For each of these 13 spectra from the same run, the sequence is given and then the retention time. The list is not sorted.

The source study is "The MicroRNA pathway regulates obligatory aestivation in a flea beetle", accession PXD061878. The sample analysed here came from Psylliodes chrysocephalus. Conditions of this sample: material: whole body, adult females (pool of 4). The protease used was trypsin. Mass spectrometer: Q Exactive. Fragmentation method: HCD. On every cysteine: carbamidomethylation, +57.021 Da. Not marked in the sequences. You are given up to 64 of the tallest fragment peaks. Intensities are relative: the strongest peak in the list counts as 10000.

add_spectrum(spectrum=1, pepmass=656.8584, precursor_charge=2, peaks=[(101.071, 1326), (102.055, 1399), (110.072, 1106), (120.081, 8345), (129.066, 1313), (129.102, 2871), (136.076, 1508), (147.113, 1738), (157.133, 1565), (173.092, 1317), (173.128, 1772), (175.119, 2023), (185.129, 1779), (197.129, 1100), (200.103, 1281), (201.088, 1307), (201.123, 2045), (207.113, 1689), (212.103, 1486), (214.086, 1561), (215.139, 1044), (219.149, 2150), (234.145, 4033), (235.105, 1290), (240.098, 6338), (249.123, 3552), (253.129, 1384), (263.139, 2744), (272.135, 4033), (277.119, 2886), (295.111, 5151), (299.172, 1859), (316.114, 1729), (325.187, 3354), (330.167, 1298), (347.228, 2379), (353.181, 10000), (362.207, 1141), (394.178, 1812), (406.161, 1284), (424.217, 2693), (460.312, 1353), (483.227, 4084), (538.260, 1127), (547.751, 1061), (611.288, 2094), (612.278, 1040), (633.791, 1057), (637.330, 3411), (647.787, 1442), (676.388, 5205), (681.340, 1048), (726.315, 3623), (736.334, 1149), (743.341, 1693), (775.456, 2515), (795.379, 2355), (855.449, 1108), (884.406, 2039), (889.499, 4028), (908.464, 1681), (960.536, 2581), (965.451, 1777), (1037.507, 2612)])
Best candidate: (pyro)-QQLANVSEIISK (secure)
Peaks accounted for: 147.113 -> y(1); 234.145 -> y(2); 347.228 -> y(3); 460.312 -> y(4); 676.388 -> y(6); 775.456 -> y(7); 889.499 -> y(8); 960.536 -> y(9); 240.098 -> b(2); 353.181 -> b(3); 424.217 -> b(4); 538.260 -> b(5); 637.330 -> b(6); 129.102 -> y(1)-H2O; 212.103 -> a(2); 325.187 -> a(3); 299.172 -> LAN internal; 330.167 -> SEI internal; 101.071 -> immonium Q; 102.055 -> immonium E
Likely interfering peptide: FEELNMDLFR (2+, m/z 657.31): 175.119 -> y(1); 277.119 -> b(2); 406.161 -> b(3); 681.340 -> y(5); 795.379 -> y(6); 908.464 -> y(7); 1037.507 -> y(8)
RT: 65.5 min

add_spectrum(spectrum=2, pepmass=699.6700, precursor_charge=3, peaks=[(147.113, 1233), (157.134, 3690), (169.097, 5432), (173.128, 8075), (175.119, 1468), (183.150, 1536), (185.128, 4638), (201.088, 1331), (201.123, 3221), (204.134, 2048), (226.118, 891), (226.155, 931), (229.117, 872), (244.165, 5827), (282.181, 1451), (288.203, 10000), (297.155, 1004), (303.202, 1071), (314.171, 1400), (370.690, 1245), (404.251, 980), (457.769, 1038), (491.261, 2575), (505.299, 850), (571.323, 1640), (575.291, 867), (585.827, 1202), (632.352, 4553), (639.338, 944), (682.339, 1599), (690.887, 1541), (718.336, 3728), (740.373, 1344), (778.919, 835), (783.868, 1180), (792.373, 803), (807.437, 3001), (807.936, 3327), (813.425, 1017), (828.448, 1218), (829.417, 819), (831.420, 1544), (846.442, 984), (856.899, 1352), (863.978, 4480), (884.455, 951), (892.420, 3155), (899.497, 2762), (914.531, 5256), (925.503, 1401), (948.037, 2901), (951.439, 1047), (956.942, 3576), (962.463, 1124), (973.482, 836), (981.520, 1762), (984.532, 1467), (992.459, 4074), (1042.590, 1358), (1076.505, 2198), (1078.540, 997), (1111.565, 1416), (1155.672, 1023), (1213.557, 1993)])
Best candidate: IAEAEQELHNMLGEEDLR (secure)
Peaks accounted for: 175.119 -> y(1); 288.203 -> y(2); 718.336 -> y(6); 831.420 -> y(7); 962.463 -> y(8); 1076.505 -> y(9); 1213.557 -> y(10); 792.373 -> y(13)++; 856.899 -> y(14)++; 892.420 -> y(15)++; 956.942 -> y(16)++; 992.459 -> y(17)++; 185.128 -> b(2); 314.171 -> b(3); 783.868 -> y(13)-NH3++; 157.134 -> a(2)
RT: 50.3 min

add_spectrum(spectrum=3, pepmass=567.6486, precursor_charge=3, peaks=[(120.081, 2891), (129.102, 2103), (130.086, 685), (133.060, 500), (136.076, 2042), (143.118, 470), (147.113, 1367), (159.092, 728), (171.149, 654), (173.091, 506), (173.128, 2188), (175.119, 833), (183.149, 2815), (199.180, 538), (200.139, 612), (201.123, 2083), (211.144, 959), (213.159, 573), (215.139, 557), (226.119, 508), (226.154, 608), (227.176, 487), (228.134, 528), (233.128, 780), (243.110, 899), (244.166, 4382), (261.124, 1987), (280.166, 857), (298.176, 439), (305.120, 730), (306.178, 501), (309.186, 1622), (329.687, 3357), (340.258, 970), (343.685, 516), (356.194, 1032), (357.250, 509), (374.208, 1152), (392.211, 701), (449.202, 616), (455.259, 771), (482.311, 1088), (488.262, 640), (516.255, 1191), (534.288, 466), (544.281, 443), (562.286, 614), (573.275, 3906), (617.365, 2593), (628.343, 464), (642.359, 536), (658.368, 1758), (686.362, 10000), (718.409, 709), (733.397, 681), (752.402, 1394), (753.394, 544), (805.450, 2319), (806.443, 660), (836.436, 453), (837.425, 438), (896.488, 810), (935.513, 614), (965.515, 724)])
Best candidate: (pyro)-QGPLHGLPISTPYIPK (secure)
Peaks accounted for: 147.113 -> y(1); 244.166 -> y(2); 357.250 -> y(3); 617.365 -> y(5); 309.186 -> y(5)++; 718.409 -> y(6); 805.450 -> y(7); 516.255 -> b(5); 573.275 -> b(6); 686.362 -> b(7); 343.685 -> b(7)++; 392.211 -> b(8)++; 129.102 -> y(1)-H2O; 130.086 -> y(1)-NH3; 226.154 -> y(2)-H2O; 965.515 -> b(10)-H2O; 488.262 -> a(5); 658.368 -> a(7); 173.128 -> IS-CO internal; 183.149 -> PL-CO internal; 201.123 -> IS internal; 211.144 -> PL internal; 233.128 -> PY-CO internal; 261.124 -> PY internal; 280.166 -> PIS-H2O internal; 298.176 -> PIS internal; 374.208 -> PYI internal; 449.202 -> STPY internal; 136.076 -> immonium Y
RT: 66.2 min

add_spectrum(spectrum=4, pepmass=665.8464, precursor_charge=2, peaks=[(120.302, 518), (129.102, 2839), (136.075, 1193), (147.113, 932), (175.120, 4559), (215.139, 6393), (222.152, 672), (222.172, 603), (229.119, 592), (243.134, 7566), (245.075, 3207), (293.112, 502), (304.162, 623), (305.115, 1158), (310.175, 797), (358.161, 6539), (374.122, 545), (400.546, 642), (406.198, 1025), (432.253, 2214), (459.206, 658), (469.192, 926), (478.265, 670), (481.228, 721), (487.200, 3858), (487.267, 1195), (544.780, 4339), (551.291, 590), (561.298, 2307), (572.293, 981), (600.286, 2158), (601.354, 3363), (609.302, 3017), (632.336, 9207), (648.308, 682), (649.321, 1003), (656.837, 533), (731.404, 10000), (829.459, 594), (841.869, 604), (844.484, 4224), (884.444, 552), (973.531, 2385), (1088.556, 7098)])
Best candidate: LEDELVAEKER (secure)
Peaks accounted for: 175.120 -> y(1); 304.162 -> y(2); 432.253 -> y(3); 561.298 -> y(4); 632.336 -> y(5); 731.404 -> y(6); 844.484 -> y(7); 973.531 -> y(8); 487.267 -> y(8)++; 1088.556 -> y(9); 544.780 -> y(9)++; 609.302 -> y(10)++; 243.134 -> b(2); 358.161 -> b(3); 487.200 -> b(4); 600.286 -> b(5); 478.265 -> y(8)-H2O++; 469.192 -> b(4)-H2O; 215.139 -> a(2); 459.206 -> a(4); 572.293 -> a(5); 656.837 -> prec-H2O++; 245.075 -> ED internal
RT: 19.9 min

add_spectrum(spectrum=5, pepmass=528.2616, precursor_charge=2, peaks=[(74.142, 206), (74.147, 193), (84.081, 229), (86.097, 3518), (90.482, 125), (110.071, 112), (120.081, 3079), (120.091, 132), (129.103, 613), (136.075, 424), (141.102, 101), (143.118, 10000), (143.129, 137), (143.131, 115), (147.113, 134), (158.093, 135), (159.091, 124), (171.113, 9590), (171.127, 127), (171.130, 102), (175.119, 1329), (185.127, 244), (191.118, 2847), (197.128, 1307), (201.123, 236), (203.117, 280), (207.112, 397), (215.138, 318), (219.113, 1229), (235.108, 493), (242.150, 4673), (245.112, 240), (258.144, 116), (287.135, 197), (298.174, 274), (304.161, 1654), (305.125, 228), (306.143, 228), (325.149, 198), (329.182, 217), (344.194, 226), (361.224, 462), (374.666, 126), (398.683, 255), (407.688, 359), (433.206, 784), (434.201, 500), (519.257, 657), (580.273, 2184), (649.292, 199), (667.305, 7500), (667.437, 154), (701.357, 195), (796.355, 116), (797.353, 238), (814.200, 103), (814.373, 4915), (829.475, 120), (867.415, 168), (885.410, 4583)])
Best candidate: GLAFSFEER (secure)
Peaks accounted for: 175.119 -> y(1); 304.161 -> y(2); 433.206 -> y(3); 580.273 -> y(4); 667.305 -> y(5); 814.373 -> y(6); 407.688 -> y(6)++; 885.410 -> y(7); 171.113 -> b(2); 242.150 -> b(3); 158.093 -> y(1)-NH3; 287.135 -> y(2)-NH3; 649.292 -> y(5)-H2O; 325.149 -> y(5)-H2O++; 796.355 -> y(6)-H2O; 797.353 -> y(6)-NH3; 398.683 -> y(6)-H2O++; 434.201 -> y(7)-H2O++; 143.118 -> a(2); 519.257 -> prec-H2O++; 185.127 -> LA internal; 191.118 -> AF-CO internal; 207.112 -> FS-CO internal; 219.113 -> AF internal; 235.108 -> FS internal; 306.143 -> AFS internal; 86.097 -> immonium L/I; 120.081 -> immonium F
RT: 43.2 min

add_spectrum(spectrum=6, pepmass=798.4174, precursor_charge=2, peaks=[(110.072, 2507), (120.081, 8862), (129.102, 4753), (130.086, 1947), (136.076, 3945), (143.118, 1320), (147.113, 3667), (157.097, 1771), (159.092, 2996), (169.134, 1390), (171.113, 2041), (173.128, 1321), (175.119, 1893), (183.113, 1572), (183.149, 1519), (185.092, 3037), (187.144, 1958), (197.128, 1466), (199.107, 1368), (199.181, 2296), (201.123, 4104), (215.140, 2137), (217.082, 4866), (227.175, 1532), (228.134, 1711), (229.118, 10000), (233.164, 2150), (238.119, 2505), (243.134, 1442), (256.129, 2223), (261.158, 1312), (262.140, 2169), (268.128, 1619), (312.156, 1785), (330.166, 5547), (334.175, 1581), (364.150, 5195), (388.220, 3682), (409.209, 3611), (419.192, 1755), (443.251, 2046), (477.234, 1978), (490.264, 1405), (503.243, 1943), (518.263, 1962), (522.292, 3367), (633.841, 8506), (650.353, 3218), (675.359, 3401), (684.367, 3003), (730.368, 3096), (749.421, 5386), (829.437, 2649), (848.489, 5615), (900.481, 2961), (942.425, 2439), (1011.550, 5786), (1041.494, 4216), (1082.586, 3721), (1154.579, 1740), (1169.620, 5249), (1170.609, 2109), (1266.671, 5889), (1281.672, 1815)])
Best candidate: LDTPSAYVVQIFDK (secure)
Peaks accounted for: 147.113 -> y(1); 262.140 -> y(2); 409.209 -> y(3); 522.292 -> y(4); 650.353 -> y(5); 749.421 -> y(6); 848.489 -> y(7); 1011.550 -> y(8); 1082.586 -> y(9); 1169.620 -> y(10); 1266.671 -> y(11); 633.841 -> y(11)++; 684.367 -> y(12)++; 229.118 -> b(2); 330.166 -> b(3); 129.102 -> y(1)-H2O; 130.086 -> y(1)-NH3; 675.359 -> y(12)-H2O++; 312.156 -> b(3)-H2O; 1170.609 -> b(11)-NH3; 201.123 -> a(2); 157.097 -> PS-CO internal; 171.113 -> TP-CO internal; 185.092 -> PS internal; 199.107 -> TP internal; 217.082 -> DT internal; 228.134 -> VQ internal; 233.164 -> IF-CO internal; 238.119 -> PSA-H2O internal; 256.129 -> PSA internal; 261.158 -> IF internal; 334.175 -> AYV internal; 419.192 -> PSAY internal; 490.264 -> YVVQ internal; 518.263 -> PSAYV internal; 120.081 -> immonium F; 136.076 -> immonium Y
RT: 70.8 min

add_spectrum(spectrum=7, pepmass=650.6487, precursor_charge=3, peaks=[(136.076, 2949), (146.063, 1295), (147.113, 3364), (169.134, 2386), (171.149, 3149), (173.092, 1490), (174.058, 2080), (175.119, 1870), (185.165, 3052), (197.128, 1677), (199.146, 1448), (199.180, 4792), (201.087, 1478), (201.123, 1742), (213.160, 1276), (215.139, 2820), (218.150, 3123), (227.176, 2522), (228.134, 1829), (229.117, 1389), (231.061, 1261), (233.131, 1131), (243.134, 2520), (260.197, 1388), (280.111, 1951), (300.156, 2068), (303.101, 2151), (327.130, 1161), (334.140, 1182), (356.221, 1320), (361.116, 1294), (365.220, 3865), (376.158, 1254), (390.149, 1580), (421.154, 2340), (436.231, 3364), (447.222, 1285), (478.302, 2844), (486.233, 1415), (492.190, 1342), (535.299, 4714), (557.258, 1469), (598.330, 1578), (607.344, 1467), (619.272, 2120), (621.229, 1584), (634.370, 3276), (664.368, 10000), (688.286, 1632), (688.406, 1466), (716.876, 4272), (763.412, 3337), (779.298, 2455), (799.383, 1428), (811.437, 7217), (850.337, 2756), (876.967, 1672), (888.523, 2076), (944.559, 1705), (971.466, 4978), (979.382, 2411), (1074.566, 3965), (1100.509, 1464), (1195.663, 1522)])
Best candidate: (ac)-MESQPSKEDIEVVFNR (secure)
Peaks accounted for: 175.119 -> y(1); 436.231 -> y(3); 535.299 -> y(4); 634.370 -> y(5); 763.412 -> y(6); 716.876 -> y(12)++; 174.058 -> b(1); 303.101 -> b(2); 146.063 -> a(1)
RT: 55.8 min

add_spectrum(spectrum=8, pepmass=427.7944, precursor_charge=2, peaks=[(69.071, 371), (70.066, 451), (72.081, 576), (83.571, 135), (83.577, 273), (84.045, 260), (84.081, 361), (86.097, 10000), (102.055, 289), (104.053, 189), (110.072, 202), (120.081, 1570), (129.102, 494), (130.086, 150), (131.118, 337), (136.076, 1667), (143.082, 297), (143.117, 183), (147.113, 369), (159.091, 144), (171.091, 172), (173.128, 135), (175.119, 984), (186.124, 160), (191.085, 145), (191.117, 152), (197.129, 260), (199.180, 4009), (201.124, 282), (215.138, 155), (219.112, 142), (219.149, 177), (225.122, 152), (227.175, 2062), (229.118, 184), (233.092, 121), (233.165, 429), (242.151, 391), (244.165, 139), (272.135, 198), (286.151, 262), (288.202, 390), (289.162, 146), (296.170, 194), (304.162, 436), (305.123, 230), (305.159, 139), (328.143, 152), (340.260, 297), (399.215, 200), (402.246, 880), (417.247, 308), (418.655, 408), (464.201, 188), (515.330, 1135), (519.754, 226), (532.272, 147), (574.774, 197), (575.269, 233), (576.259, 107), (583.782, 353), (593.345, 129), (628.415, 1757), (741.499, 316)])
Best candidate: ILLLINR (probable); alternatively LLLLINR (outside chance)
Mass alone cannot separate the I and L versions.
Peaks accounted for (top candidate): 175.119 -> y(1); 289.162 -> y(2); 402.246 -> y(3); 515.330 -> y(4); 628.415 -> y(5); 741.499 -> y(6); 227.175 -> b(2); 340.260 -> b(3); 272.135 -> y(2)-NH3; 199.180 -> a(2); 86.097 -> immonium L/I
RT: 45.5 min

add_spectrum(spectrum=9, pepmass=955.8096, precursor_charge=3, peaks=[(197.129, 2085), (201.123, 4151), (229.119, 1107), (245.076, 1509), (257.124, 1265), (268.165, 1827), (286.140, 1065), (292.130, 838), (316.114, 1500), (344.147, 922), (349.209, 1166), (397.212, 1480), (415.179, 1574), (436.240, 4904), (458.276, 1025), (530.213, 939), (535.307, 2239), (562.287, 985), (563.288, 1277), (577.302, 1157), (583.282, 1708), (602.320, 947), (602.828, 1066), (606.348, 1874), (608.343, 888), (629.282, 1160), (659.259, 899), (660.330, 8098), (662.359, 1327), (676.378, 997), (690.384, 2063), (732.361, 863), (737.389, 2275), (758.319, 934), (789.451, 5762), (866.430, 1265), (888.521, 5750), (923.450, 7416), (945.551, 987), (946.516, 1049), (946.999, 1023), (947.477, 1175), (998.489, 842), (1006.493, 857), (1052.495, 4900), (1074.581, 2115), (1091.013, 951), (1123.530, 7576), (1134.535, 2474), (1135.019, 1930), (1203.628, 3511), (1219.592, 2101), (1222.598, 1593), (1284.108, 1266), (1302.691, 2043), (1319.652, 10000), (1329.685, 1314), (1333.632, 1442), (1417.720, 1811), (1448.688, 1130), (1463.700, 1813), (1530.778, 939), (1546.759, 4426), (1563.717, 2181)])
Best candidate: KFEATLVVGEEVDEPVAEGEMAVSTTK (secure)
Peaks accounted for: 349.209 -> y(3); 436.240 -> y(4); 535.307 -> y(5); 606.348 -> y(6); 737.389 -> y(7); 866.430 -> y(8); 923.450 -> y(9); 1052.495 -> y(10); 1123.530 -> y(11); 1222.598 -> y(12); 1319.652 -> y(13); 660.330 -> y(13)++; 1448.688 -> y(14); 1563.717 -> y(15); 577.302 -> b(5); 690.384 -> b(6); 789.451 -> b(7); 888.521 -> b(8); 945.551 -> b(9); 1074.581 -> b(10); 1203.628 -> b(11); 602.320 -> b(11)++; 1302.691 -> b(12); 1417.720 -> b(13); 1546.759 -> b(14); 197.129 -> PV internal; 201.123 -> EV-CO internal; 229.119 -> EV internal; 245.076 -> DE internal; 268.165 -> PVA internal; 286.140 -> VGE internal; 316.114 -> GEE internal; 344.147 -> EVD internal
RT: 58.2 min

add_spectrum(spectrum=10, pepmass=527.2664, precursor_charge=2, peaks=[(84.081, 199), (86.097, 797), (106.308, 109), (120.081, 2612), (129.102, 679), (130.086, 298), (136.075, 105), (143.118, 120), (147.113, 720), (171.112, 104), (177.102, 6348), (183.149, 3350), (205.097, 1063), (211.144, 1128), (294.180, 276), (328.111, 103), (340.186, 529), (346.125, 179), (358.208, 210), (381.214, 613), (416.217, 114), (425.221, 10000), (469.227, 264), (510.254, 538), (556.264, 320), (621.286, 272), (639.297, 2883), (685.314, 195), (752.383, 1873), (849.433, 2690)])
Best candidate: GFPIEESFK (secure)
Peaks accounted for: 147.113 -> y(1); 294.180 -> y(2); 381.214 -> y(3); 510.254 -> y(4); 639.297 -> y(5); 752.383 -> y(6); 849.433 -> y(7); 425.221 -> y(7)++; 205.097 -> b(2); 129.102 -> y(1)-H2O; 130.086 -> y(1)-NH3; 621.286 -> y(5)-H2O; 416.217 -> y(7)-H2O++; 177.102 -> a(2); 183.149 -> PI-CO internal; 211.144 -> PI internal; 328.111 -> EES-H2O internal; 340.186 -> PIE internal; 346.125 -> EES internal; 469.227 -> PIEE internal; 556.264 -> PIEES internal; 84.081 -> immonium K-NH3; 86.097 -> immonium L/I; 120.081 -> immonium F
RT: 41.2 min

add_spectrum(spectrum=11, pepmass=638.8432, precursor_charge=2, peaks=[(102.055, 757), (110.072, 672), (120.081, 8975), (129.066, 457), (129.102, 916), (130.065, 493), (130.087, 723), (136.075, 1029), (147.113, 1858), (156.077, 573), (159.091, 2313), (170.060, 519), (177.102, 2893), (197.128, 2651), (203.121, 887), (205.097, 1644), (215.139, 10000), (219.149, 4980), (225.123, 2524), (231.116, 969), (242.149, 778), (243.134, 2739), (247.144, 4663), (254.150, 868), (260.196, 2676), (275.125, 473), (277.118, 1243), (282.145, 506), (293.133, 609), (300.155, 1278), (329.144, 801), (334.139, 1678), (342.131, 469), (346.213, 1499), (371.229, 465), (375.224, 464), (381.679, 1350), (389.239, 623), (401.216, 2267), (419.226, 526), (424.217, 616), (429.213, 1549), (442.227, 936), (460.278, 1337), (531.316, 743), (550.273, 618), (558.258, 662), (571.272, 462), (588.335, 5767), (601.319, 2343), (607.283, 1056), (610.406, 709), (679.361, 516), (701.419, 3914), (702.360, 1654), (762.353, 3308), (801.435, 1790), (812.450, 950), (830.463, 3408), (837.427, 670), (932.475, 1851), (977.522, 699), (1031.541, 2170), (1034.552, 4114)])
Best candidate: ELGFELGAAEIK (secure)
Peaks accounted for: 147.113 -> y(1); 260.196 -> y(2); 389.239 -> y(3); 460.278 -> y(4); 531.316 -> y(5); 588.335 -> y(6); 701.419 -> y(7); 830.463 -> y(8); 977.522 -> y(9); 1034.552 -> y(10); 243.134 -> b(2); 300.155 -> b(3); 129.102 -> y(1)-H2O; 130.087 -> y(1)-NH3; 371.229 -> y(3)-H2O; 812.450 -> y(8)-H2O; 225.123 -> b(2)-H2O; 282.145 -> b(3)-H2O; 429.213 -> b(4)-H2O; 558.258 -> b(5)-H2O; 102.055 -> a(1); 215.139 -> a(2); 129.066 -> GA internal; 177.102 -> GF-CO internal; 205.097 -> GF internal; 242.149 -> LGA internal; 277.118 -> FE internal; 329.144 -> GAAE internal; 334.139 -> GFE internal; 120.081 -> immonium F
RT: 56.1 min

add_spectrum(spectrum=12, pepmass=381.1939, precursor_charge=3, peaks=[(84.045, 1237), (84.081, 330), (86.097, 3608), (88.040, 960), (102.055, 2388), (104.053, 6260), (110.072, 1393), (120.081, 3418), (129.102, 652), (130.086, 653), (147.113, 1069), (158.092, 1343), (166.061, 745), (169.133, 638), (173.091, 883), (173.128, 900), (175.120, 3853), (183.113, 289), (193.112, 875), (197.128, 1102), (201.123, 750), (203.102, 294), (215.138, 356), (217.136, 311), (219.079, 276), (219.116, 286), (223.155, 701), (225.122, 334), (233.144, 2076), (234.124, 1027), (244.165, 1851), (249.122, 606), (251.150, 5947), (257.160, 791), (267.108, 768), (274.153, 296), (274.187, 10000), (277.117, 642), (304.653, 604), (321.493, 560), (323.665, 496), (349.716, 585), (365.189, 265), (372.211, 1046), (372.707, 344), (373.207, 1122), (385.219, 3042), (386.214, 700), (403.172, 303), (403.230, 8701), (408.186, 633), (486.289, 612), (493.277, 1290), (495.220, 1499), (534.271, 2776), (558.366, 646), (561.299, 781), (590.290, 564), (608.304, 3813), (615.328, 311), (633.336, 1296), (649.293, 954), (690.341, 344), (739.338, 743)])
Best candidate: LHELDMEVR (secure)
Peaks accounted for: 175.120 -> y(1); 274.187 -> y(2); 403.230 -> y(3); 534.271 -> y(4); 649.293 -> y(5); 251.150 -> b(2); 493.277 -> b(4); 608.304 -> b(5); 304.653 -> b(5)++; 739.338 -> b(6); 158.092 -> y(1)-NH3; 257.160 -> y(2)-NH3; 385.219 -> y(3)-H2O; 193.112 -> y(3)-H2O++; 233.144 -> b(2)-H2O; 590.290 -> b(5)-H2O; 223.155 -> a(2); 267.108 -> HE internal; 495.220 -> HELD internal; 84.045 -> immonium E-H2O; 86.097 -> immonium L/I; 88.040 -> immonium D; 102.055 -> immonium E; 104.053 -> immonium M; 110.072 -> immonium H
RT: 25.0 min

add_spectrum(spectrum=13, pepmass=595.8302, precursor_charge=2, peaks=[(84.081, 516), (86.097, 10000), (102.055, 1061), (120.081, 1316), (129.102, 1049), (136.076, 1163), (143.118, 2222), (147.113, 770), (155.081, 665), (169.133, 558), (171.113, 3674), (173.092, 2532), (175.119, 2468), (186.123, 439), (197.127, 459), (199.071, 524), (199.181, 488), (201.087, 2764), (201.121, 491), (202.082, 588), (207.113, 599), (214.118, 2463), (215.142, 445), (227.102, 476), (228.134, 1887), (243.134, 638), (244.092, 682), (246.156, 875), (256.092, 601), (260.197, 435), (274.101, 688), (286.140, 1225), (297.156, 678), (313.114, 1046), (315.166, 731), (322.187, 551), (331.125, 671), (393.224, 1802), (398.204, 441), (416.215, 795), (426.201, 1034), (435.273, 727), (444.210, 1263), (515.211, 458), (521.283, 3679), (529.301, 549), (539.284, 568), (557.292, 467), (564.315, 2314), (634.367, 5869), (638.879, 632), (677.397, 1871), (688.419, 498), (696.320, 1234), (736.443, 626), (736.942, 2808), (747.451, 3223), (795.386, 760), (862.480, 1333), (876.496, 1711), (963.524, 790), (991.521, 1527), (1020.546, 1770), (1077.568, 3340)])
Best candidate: LGGSEIIQFAR (secure)
Peaks accounted for: 175.119 -> y(1); 246.156 -> y(2); 393.224 -> y(3); 521.283 -> y(4); 634.367 -> y(5); 747.451 -> y(6); 876.496 -> y(7); 963.524 -> y(8); 1020.546 -> y(9); 1077.568 -> y(10); 539.284 -> y(10)++; 171.113 -> b(2); 228.134 -> b(3); 315.166 -> b(4); 444.210 -> b(5); 557.292 -> b(6); 297.156 -> b(4)-H2O; 426.201 -> b(5)-H2O; 143.118 -> a(2); 416.215 -> a(5); 529.301 -> a(6); 202.082 -> GGS internal; 243.134 -> EI internal; 256.092 -> GSE-H2O internal; 274.101 -> GSE internal; 331.125 -> GGSE internal; 86.097 -> immonium L/I; 102.055 -> immonium E; 120.081 -> immonium F
RT: 44.9 min